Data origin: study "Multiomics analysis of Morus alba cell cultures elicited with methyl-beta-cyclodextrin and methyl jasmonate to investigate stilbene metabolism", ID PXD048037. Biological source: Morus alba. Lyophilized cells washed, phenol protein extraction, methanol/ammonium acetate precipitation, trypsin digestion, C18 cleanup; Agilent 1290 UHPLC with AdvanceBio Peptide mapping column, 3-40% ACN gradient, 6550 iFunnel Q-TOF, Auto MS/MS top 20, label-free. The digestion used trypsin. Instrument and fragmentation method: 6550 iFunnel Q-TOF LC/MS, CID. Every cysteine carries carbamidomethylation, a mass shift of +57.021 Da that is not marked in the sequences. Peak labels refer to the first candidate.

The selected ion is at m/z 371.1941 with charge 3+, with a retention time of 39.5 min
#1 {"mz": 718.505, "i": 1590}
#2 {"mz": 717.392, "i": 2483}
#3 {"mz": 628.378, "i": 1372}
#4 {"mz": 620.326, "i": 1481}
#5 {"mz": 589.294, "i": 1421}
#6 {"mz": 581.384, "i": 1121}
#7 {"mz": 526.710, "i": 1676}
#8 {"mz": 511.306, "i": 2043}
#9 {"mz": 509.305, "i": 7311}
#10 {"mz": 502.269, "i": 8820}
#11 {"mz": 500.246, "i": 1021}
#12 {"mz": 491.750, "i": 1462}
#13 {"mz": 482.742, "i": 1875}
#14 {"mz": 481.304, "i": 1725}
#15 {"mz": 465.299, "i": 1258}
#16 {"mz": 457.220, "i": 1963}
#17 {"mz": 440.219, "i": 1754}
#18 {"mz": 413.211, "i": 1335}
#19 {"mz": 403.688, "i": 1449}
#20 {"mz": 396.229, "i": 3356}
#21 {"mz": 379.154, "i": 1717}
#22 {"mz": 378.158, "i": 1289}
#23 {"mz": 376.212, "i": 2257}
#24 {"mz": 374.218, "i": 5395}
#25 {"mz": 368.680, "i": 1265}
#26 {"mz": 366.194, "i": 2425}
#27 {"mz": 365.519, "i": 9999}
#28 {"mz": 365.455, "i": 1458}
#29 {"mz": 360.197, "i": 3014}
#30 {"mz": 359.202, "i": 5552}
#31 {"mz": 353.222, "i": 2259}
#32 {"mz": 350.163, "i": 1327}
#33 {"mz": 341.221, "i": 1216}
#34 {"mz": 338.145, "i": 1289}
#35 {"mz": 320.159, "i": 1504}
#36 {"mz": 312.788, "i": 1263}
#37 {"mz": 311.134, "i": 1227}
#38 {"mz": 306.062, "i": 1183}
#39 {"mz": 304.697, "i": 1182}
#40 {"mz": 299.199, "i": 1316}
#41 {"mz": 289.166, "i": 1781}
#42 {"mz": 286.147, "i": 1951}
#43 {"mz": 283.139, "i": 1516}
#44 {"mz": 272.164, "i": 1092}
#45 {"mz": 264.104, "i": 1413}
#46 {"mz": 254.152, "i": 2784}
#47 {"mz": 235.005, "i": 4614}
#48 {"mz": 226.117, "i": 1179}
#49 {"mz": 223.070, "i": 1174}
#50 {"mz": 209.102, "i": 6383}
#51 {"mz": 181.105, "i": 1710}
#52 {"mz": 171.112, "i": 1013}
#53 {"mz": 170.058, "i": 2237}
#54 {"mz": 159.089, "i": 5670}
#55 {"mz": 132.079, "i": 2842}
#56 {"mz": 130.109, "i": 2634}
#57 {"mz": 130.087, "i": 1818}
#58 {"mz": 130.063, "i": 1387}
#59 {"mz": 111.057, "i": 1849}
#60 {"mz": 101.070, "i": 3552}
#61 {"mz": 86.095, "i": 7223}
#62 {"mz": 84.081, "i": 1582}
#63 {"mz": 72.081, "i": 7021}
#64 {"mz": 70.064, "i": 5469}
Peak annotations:
70.064  imm P
84.081  imm K-17
130.087  y1-17
159.089  imm W
272.164  y3-17
286.147  b5-18^2+
359.202  y7^2+
365.519  precursor-17^3+
368.680  b6^2+
376.212  y4
500.246  int. PPFSA
589.294  b5
717.392  y7
Matches:
* WAHPPFSAAK (80%)
* something unlisted (20%)